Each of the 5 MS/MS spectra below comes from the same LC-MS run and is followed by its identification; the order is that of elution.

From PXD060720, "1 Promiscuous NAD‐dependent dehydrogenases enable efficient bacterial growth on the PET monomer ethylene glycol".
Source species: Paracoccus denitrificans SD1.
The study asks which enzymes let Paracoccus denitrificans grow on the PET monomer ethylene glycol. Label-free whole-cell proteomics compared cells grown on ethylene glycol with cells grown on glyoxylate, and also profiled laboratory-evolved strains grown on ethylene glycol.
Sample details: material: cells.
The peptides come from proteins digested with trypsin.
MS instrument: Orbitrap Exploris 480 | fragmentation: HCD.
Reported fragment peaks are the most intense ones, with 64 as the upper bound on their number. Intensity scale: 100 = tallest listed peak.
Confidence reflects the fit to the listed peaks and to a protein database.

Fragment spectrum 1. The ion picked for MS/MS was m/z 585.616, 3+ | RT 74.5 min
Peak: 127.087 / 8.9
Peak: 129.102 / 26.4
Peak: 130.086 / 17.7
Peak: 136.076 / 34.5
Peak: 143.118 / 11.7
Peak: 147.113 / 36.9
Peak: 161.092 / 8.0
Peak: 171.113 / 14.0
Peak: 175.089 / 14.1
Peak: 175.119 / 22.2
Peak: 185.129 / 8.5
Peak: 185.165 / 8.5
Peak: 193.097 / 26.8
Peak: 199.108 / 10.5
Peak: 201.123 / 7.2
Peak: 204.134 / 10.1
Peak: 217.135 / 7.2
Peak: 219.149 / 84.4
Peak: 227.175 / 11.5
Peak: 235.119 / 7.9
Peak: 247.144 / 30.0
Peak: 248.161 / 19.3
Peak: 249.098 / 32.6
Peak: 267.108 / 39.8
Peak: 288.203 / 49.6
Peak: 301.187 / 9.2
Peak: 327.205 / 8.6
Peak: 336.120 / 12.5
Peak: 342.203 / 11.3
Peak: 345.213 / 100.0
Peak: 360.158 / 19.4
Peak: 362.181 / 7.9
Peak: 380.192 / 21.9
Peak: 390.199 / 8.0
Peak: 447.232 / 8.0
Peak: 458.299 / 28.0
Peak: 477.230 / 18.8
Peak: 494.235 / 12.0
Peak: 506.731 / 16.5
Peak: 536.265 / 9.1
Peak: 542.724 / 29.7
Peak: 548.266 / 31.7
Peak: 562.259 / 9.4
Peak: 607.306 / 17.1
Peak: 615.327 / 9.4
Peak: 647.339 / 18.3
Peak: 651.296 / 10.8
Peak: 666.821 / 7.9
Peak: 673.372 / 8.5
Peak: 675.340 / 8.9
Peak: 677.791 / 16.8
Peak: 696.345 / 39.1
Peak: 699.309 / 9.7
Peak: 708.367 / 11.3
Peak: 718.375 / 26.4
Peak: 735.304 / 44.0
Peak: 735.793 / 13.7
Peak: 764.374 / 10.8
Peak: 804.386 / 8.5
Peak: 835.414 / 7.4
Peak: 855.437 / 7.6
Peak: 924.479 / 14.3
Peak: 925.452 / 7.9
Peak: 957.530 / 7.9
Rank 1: GYDALSEGMLAVASGEGK (0.90)
Molecular formula: C74H119N19O28S
Labelled peaks:
Peak: 127.087 / 8.9 ?
Peak: 129.102 / 26.4 y1-18
Peak: 130.086 / 17.7 y1-17
Peak: 136.076 / 34.5 imm Y
Peak: 143.118 / 11.7 ?
Peak: 147.113 / 36.9 y1
Peak: 161.092 / 8.0 ?
Peak: 171.113 / 14.0 ?
Peak: 175.089 / 14.1 ?
Peak: 175.119 / 22.2 ?
Peak: 185.129 / 8.5 ?
Peak: 185.165 / 8.5 ?
Peak: 193.097 / 26.8 a2
Peak: 199.108 / 10.5 ?
Peak: 201.123 / 7.2 ?
Peak: 204.134 / 10.1 y2
Peak: 217.135 / 7.2 ?
Peak: 219.149 / 84.4 ?
Peak: 227.175 / 11.5 ?
Peak: 235.119 / 7.9 ?
Peak: 247.144 / 30.0 ?
Peak: 248.161 / 19.3 ?
Peak: 249.098 / 32.6 ?
Peak: 267.108 / 39.8 ?
Peak: 288.203 / 49.6 ?
Peak: 301.187 / 9.2 ?
Peak: 327.205 / 8.6 ?
Peak: 336.120 / 12.5 b3
Peak: 342.203 / 11.3 ?
Peak: 345.213 / 100.0 ?
Peak: 360.158 / 19.4 ?
Peak: 362.181 / 7.9 ?
Peak: 380.192 / 21.9 ?
Peak: 390.199 / 8.0 y4
Peak: 447.232 / 8.0 ?
Peak: 458.299 / 28.0 ?
Peak: 477.230 / 18.8 y5
Peak: 494.235 / 12.0 ?
Peak: 506.731 / 16.5 ?
Peak: 536.265 / 9.1 ?
Peak: 542.724 / 29.7 ?
Peak: 548.266 / 31.7 y6
Peak: 562.259 / 9.4 ?
Peak: 607.306 / 17.1 ?
Peak: 615.327 / 9.4 ?
Peak: 647.339 / 18.3 y7
Peak: 651.296 / 10.8 ?
Peak: 666.821 / 7.9 ?
Peak: 673.372 / 8.5 ?
Peak: 675.340 / 8.9 ?
Peak: 677.791 / 16.8 ?
Peak: 696.345 / 39.1 ?
Peak: 699.309 / 9.7 ?
Peak: 708.367 / 11.3 ?
Peak: 718.375 / 26.4 y8
Peak: 735.304 / 44.0 ?
Peak: 735.793 / 13.7 ?
Peak: 764.374 / 10.8 ?
Peak: 804.386 / 8.5 ?
Peak: 835.414 / 7.4 ?
Peak: 855.437 / 7.6 ?
Peak: 924.479 / 14.3 ?
Peak: 925.452 / 7.9 ?
Peak: 957.530 / 7.9 ?

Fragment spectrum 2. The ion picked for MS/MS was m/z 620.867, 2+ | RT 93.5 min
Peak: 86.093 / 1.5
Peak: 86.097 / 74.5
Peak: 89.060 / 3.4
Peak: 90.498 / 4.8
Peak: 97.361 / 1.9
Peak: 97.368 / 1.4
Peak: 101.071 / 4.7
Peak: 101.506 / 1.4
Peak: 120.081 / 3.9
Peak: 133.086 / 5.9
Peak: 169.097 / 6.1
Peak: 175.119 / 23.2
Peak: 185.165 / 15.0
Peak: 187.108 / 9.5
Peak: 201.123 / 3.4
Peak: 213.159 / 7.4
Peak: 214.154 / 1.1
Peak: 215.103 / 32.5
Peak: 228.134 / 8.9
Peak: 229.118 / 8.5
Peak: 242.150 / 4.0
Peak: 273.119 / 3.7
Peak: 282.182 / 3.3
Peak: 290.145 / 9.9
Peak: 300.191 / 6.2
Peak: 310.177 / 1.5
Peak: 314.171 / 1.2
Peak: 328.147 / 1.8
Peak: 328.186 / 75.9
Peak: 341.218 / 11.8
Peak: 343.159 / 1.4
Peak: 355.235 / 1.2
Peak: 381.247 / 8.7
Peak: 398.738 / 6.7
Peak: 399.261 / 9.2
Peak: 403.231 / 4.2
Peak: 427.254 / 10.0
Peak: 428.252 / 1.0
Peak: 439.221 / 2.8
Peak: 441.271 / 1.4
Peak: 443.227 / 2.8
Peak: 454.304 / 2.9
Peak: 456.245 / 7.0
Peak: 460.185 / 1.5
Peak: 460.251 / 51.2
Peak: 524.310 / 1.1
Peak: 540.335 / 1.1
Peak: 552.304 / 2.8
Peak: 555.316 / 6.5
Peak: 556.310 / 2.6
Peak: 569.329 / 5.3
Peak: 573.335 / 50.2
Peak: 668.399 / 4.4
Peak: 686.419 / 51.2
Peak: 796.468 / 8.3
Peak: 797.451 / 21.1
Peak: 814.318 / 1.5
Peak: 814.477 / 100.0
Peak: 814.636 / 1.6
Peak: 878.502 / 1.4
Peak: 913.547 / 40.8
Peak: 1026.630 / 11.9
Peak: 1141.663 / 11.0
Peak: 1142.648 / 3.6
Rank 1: VDLVQLIGIDR (0.99)
Molecular formula: C55H97N15O17
Labelled peaks:
Peak: 86.093 / 1.5 ?
Peak: 86.097 / 74.5 imm L/I
Peak: 89.060 / 3.4 ?
Peak: 90.498 / 4.8 ?
Peak: 97.361 / 1.9 ?
Peak: 97.368 / 1.4 ?
Peak: 101.071 / 4.7 imm Q
Peak: 101.506 / 1.4 ?
Peak: 120.081 / 3.9 ?
Peak: 133.086 / 5.9 ?
Peak: 169.097 / 6.1 ?
Peak: 175.119 / 23.2 y1
Peak: 185.165 / 15.0 int. LV-28
Peak: 187.108 / 9.5 a2
Peak: 201.123 / 3.4 int. DL-28
Peak: 213.159 / 7.4 int. LV
Peak: 214.154 / 1.1 int. QL-28
Peak: 215.103 / 32.5 b2
Peak: 228.134 / 8.9 int. VQ
Peak: 229.118 / 8.5 int. DL
Peak: 242.150 / 4.0 int. QL
Peak: 273.119 / 3.7 y2-17
Peak: 282.182 / 3.3 ?
Peak: 290.145 / 9.9 y2
Peak: 300.191 / 6.2 a3
Peak: 310.177 / 1.5 b3-18
Peak: 314.171 / 1.2 ?
Peak: 328.147 / 1.8 ?
Peak: 328.186 / 75.9 b3
Peak: 341.218 / 11.8 int. LVQ
Peak: 343.159 / 1.4 ?
Peak: 355.235 / 1.2 int. QLI
Peak: 381.247 / 8.7 ?
Peak: 398.738 / 6.7 y7-18^2
Peak: 399.261 / 9.2 a4
Peak: 403.231 / 4.2 y3
Peak: 427.254 / 10.0 b4
Peak: 428.252 / 1.0 ?
Peak: 439.221 / 2.8 ?
Peak: 441.271 / 1.4 ?
Peak: 443.227 / 2.8 y4-17
Peak: 454.304 / 2.9 int. LVQL
Peak: 456.245 / 7.0 int. DLVQ
Peak: 460.185 / 1.5 ?
Peak: 460.251 / 51.2 y4
Peak: 524.310 / 1.1 ?
Peak: 540.335 / 1.1 ?
Peak: 552.304 / 2.8 ?
Peak: 555.316 / 6.5 b5
Peak: 556.310 / 2.6 y5-17
Peak: 569.329 / 5.3 ?
Peak: 573.335 / 50.2 y5
Peak: 668.399 / 4.4 b6
Peak: 686.419 / 51.2 y6
Peak: 796.468 / 8.3 y7-18
Peak: 797.451 / 21.1 y7-17
Peak: 814.318 / 1.5 ?
Peak: 814.477 / 100.0 y7
Peak: 814.636 / 1.6 ?
Peak: 878.502 / 1.4 ?
Peak: 913.547 / 40.8 y8
Peak: 1026.630 / 11.9 y9
Peak: 1141.663 / 11.0 y10
Peak: 1142.648 / 3.6 ?

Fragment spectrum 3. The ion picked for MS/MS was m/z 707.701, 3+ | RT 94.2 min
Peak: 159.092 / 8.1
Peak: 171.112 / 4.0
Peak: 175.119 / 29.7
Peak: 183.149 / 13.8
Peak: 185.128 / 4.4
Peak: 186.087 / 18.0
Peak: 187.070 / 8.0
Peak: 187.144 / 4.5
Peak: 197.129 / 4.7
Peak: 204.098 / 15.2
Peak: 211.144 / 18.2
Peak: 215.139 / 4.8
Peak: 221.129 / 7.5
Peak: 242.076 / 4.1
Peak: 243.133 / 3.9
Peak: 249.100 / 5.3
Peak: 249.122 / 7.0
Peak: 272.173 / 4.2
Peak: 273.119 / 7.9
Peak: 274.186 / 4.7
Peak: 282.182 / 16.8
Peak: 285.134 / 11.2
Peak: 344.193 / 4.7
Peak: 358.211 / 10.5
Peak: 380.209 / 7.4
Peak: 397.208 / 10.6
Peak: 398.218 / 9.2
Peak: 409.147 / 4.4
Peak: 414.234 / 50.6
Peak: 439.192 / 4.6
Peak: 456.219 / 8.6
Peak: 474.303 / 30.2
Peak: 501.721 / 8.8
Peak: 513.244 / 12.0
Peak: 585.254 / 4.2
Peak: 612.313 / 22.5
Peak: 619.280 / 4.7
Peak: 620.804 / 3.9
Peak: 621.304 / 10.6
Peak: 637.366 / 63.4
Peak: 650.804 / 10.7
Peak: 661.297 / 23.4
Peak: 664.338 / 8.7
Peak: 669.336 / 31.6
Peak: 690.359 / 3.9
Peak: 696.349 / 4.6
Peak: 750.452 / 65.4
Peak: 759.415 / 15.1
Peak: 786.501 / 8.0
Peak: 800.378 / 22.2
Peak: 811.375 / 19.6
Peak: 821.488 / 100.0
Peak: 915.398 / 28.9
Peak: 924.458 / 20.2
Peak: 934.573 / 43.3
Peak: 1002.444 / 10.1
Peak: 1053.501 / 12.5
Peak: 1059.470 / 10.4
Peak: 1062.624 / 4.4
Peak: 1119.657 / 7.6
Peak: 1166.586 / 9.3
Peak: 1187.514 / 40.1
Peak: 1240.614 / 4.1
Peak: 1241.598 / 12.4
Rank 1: HFIDVGMDSGQLALYSIVR (0.99)
Molecular formula: C95H149N25O28S
Labelled peaks:
Peak: 159.092 / 8.1 ?
Peak: 171.112 / 4.0 ?
Peak: 175.119 / 29.7 y1
Peak: 183.149 / 13.8 ?
Peak: 185.128 / 4.4 int. LA
Peak: 186.087 / 18.0 int. GQ
Peak: 187.070 / 8.0 ?
Peak: 187.144 / 4.5 ?
Peak: 197.129 / 4.7 ?
Peak: 204.098 / 15.2 ?
Peak: 211.144 / 18.2 ?
Peak: 215.139 / 4.8 ?
Peak: 221.129 / 7.5 ?
Peak: 242.076 / 4.1 ?
Peak: 243.133 / 3.9 ?
Peak: 249.100 / 5.3 ?
Peak: 249.122 / 7.0 ?
Peak: 272.173 / 4.2 ?
Peak: 273.119 / 7.9 int. SGQ
Peak: 274.186 / 4.7 y2
Peak: 282.182 / 16.8 ?
Peak: 285.134 / 11.2 b2
Peak: 344.193 / 4.7 ?
Peak: 358.211 / 10.5 ?
Peak: 380.209 / 7.4 b3-18
Peak: 397.208 / 10.6 ?
Peak: 398.218 / 9.2 b3
Peak: 409.147 / 4.4 ?
Peak: 414.234 / 50.6 ?
Peak: 439.192 / 4.6 ?
Peak: 456.219 / 8.6 ?
Peak: 474.303 / 30.2 y4
Peak: 501.721 / 8.8 b9^2
Peak: 513.244 / 12.0 b4
Peak: 585.254 / 4.2 b11-18^2
Peak: 612.313 / 22.5 b5
Peak: 619.280 / 4.7 ?
Peak: 620.804 / 3.9 ?
Peak: 621.304 / 10.6 ?
Peak: 637.366 / 63.4 y5
Peak: 650.804 / 10.7 b12^2
Peak: 661.297 / 23.4 ?
Peak: 664.338 / 8.7 ?
Peak: 669.336 / 31.6 b6
Peak: 690.359 / 3.9 ?
Peak: 696.349 / 4.6 ?
Peak: 750.452 / 65.4 y6
Peak: 759.415 / 15.1 ?
Peak: 786.501 / 8.0 ?
Peak: 800.378 / 22.2 b7
Peak: 811.375 / 19.6 ?
Peak: 821.488 / 100.0 y7
Peak: 915.398 / 28.9 b8
Peak: 924.458 / 20.2 b17^2
Peak: 934.573 / 43.3 y8
Peak: 1002.444 / 10.1 b9
Peak: 1053.501 / 12.5 ?
Peak: 1059.470 / 10.4 ?
Peak: 1062.624 / 4.4 y9
Peak: 1119.657 / 7.6 y10
Peak: 1166.586 / 9.3 ?
Peak: 1187.514 / 40.1 b11
Peak: 1240.614 / 4.1 ?
Peak: 1241.598 / 12.4 ?

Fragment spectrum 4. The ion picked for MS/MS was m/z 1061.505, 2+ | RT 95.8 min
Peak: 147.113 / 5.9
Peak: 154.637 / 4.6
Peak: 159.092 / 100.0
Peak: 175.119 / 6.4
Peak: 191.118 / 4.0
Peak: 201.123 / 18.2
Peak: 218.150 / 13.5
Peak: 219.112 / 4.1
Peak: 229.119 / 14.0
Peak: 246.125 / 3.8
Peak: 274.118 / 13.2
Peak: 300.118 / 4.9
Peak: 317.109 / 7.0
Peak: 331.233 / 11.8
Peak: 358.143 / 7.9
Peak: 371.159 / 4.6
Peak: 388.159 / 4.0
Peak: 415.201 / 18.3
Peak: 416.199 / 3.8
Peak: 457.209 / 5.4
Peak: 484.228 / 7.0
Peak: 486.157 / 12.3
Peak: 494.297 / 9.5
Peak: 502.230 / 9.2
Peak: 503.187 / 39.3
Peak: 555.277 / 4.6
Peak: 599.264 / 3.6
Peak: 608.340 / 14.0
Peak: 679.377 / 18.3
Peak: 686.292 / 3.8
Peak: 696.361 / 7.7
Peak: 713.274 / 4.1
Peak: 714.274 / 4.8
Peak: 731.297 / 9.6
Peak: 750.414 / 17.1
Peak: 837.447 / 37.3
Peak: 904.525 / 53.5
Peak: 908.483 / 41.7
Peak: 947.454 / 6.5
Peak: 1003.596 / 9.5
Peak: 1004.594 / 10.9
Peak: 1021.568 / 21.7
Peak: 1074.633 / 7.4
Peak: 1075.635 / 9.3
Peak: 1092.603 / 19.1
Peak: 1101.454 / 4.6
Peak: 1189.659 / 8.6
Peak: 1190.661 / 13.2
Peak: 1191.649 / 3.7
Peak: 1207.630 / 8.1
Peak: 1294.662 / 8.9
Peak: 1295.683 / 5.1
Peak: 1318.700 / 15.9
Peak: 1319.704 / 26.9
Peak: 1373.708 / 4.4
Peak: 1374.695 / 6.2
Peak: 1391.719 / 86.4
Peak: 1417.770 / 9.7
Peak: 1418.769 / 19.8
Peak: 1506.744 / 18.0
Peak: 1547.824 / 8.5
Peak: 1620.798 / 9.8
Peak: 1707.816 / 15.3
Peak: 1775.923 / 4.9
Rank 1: DIWSNDPSDALASAANYLAK (0.99)
Molecular formula: C93H140N24O33
Labelled peaks:
Peak: 147.113 / 5.9 y1
Peak: 154.637 / 4.6 ?
Peak: 159.092 / 100.0 imm W
Peak: 175.119 / 6.4 ?
Peak: 191.118 / 4.0 ?
Peak: 201.123 / 18.2 a2
Peak: 218.150 / 13.5 y2
Peak: 219.112 / 4.1 ?
Peak: 229.119 / 14.0 b2
Peak: 246.125 / 3.8 int. WS-28
Peak: 274.118 / 13.2 int. WS
Peak: 300.118 / 4.9 int. DPS
Peak: 317.109 / 7.0 int. SND
Peak: 331.233 / 11.8 y3
Peak: 358.143 / 7.9 ?
Peak: 371.159 / 4.6 int. PSDA
Peak: 388.159 / 4.0 int. WSN
Peak: 415.201 / 18.3 b3
Peak: 416.199 / 3.8 ?
Peak: 457.209 / 5.4 ?
Peak: 484.228 / 7.0 ?
Peak: 486.157 / 12.3 ?
Peak: 494.297 / 9.5 y4
Peak: 502.230 / 9.2 b4
Peak: 503.187 / 39.3 int. WSND
Peak: 555.277 / 4.6 int. PSDALA
Peak: 599.264 / 3.6 ?
Peak: 608.340 / 14.0 y5
Peak: 679.377 / 18.3 y6
Peak: 686.292 / 3.8 ?
Peak: 696.361 / 7.7 y14^2
Peak: 713.274 / 4.1 ?
Peak: 714.274 / 4.8 b6-17
Peak: 731.297 / 9.6 b6
Peak: 750.414 / 17.1 y7
Peak: 837.447 / 37.3 y8
Peak: 904.525 / 53.5 ?
Peak: 908.483 / 41.7 y9
Peak: 947.454 / 6.5 y18^2
Peak: 1003.596 / 9.5 ?
Peak: 1004.594 / 10.9 ?
Peak: 1021.568 / 21.7 y10
Peak: 1074.633 / 7.4 ?
Peak: 1075.635 / 9.3 ?
Peak: 1092.603 / 19.1 y11
Peak: 1101.454 / 4.6 b10
Peak: 1189.659 / 8.6 ?
Peak: 1190.661 / 13.2 ?
Peak: 1191.649 / 3.7 ?
Peak: 1207.630 / 8.1 y12
Peak: 1294.662 / 8.9 y13
Peak: 1295.683 / 5.1 ?
Peak: 1318.700 / 15.9 ?
Peak: 1319.704 / 26.9 ?
Peak: 1373.708 / 4.4 y14-18
Peak: 1374.695 / 6.2 y14-17
Peak: 1391.719 / 86.4 y14
Peak: 1417.770 / 9.7 ?
Peak: 1418.769 / 19.8 ?
Peak: 1506.744 / 18.0 y15
Peak: 1547.824 / 8.5 ?
Peak: 1620.798 / 9.8 y16
Peak: 1707.816 / 15.3 y17
Peak: 1775.923 / 4.9 ?

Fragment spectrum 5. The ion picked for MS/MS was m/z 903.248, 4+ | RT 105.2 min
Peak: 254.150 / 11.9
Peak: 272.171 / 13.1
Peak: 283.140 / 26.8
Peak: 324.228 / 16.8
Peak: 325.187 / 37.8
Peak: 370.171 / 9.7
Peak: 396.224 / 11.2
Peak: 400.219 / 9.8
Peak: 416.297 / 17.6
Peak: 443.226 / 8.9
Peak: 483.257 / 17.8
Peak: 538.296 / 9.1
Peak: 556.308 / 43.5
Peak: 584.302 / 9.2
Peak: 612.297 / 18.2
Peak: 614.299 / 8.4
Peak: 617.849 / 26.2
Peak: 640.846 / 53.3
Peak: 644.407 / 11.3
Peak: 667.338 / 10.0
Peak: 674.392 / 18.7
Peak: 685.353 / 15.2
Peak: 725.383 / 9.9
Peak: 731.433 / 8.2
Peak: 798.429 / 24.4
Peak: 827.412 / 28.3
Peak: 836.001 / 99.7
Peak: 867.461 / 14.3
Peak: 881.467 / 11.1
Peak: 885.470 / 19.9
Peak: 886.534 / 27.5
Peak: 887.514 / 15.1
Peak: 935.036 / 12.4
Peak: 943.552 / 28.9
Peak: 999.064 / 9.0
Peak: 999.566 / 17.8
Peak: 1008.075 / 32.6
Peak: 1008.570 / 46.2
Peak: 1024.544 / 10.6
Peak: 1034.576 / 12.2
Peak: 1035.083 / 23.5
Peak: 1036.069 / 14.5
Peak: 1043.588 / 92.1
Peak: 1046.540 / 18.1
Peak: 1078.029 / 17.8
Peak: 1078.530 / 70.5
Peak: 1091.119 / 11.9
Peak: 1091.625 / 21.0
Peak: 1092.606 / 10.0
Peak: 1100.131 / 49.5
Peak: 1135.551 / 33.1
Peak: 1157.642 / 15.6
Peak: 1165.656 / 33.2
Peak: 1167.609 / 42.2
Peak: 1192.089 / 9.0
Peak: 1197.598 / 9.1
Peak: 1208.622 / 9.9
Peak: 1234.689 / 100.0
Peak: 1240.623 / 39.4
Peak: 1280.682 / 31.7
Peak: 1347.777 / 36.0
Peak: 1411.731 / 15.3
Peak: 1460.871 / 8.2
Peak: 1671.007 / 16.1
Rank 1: LSAQGVEISPANLMIAENTPLILPLHQDLDKLR (0.99)
Molecular formula: C160H269N43O49S
Labelled peaks:
Peak: 254.150 / 11.9 b3-18
Peak: 272.171 / 13.1 ?
Peak: 283.140 / 26.8 int. PAN
Peak: 324.228 / 16.8 int. PLI
Peak: 325.187 / 37.8 ?
Peak: 370.171 / 9.7 int. SPAN
Peak: 396.224 / 11.2 int. PANL
Peak: 400.219 / 9.8 b4
Peak: 416.297 / 17.6 y3
Peak: 443.226 / 8.9 ?
Peak: 483.257 / 17.8 ?
Peak: 538.296 / 9.1 b6-18
Peak: 556.308 / 43.5 b6
Peak: 584.302 / 9.2 ?
Peak: 612.297 / 18.2 ?
Peak: 614.299 / 8.4 ?
Peak: 617.849 / 26.2 y10^2
Peak: 640.846 / 53.3 ?
Peak: 644.407 / 11.3 y5
Peak: 667.338 / 10.0 b7-18
Peak: 674.392 / 18.7 y11^2
Peak: 685.353 / 15.2 b7
Peak: 725.383 / 9.9 ?
Peak: 731.433 / 8.2 ?
Peak: 798.429 / 24.4 b8
Peak: 827.412 / 28.3 ?
Peak: 836.001 / 99.7 y14^2
Peak: 867.461 / 14.3 b9-18
Peak: 881.467 / 11.1 ?
Peak: 885.470 / 19.9 b9
Peak: 886.534 / 27.5 y15^2
Peak: 887.514 / 15.1 ?
Peak: 935.036 / 12.4 y16-17^2
Peak: 943.552 / 28.9 y16^2
Peak: 999.064 / 9.0 y17-18^2
Peak: 999.566 / 17.8 y17-17^2
Peak: 1008.075 / 32.6 y17^2
Peak: 1008.570 / 46.2 y17^2 M+1
Peak: 1024.544 / 10.6 y8
Peak: 1034.576 / 12.2 y18-18^2
Peak: 1035.083 / 23.5 y18-17^2
Peak: 1036.069 / 14.5 ?
Peak: 1043.588 / 92.1 y18^2
Peak: 1046.540 / 18.1 ?
Peak: 1078.029 / 17.8 ?
Peak: 1078.530 / 70.5 ?
Peak: 1091.119 / 11.9 y19-18^2
Peak: 1091.625 / 21.0 y19-17^2
Peak: 1092.606 / 10.0 ?
Peak: 1100.131 / 49.5 y19^2
Peak: 1135.551 / 33.1 ?
Peak: 1157.642 / 15.6 ?
Peak: 1165.656 / 33.2 y20^2
Peak: 1167.609 / 42.2 b12
Peak: 1192.089 / 9.0 ?
Peak: 1197.598 / 9.1 ?
Peak: 1208.622 / 9.9 ?
Peak: 1234.689 / 100.0 y10
Peak: 1240.623 / 39.4 ?
Peak: 1280.682 / 31.7 b13
Peak: 1347.777 / 36.0 y11
Peak: 1411.731 / 15.3 b14
Peak: 1460.871 / 8.2 y12
Peak: 1671.007 / 16.1 y14